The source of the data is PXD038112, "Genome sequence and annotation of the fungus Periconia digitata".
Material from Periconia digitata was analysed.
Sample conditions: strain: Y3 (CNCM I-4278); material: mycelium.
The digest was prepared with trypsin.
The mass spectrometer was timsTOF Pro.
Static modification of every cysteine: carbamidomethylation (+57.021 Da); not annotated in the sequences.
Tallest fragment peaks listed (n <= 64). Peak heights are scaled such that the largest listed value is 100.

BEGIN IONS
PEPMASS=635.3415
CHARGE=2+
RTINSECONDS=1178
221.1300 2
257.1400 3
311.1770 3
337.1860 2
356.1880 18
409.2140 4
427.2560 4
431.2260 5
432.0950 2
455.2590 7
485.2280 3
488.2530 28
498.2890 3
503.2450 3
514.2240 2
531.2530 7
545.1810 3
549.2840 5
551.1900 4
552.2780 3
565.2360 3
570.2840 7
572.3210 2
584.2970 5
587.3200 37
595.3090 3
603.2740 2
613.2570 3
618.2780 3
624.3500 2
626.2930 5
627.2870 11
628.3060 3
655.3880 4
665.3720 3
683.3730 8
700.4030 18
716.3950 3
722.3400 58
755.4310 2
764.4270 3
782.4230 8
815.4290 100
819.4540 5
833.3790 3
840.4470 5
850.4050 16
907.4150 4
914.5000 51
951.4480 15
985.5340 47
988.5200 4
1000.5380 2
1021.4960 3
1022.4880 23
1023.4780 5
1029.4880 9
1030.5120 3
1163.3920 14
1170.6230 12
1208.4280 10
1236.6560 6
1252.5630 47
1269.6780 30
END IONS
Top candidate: VGQAVDIVGQAGR
Certainty: high, 99%
Also possible: none
Modified residues: none
Error: -12.0 ppm
Matched intensity: 51%
Backbone bonds with an ion: 7 of 12
Peaks accounted for: 815.4290 (y(8)), 914.5000 (y(9)), 985.5340 (y(10)), 587.3200 (y(6)), 1269.6780 (precursor), 488.2530 (y(5)), 356.1880 (b(4)), 700.4030 (y(7)), 1170.6230 (y(12)), 683.3730 (b(7)), 455.2590 (b(5)), 570.2840 (b(6)), 552.2780 (b(6)-H2O), 764.4270 (b(8)-H2O)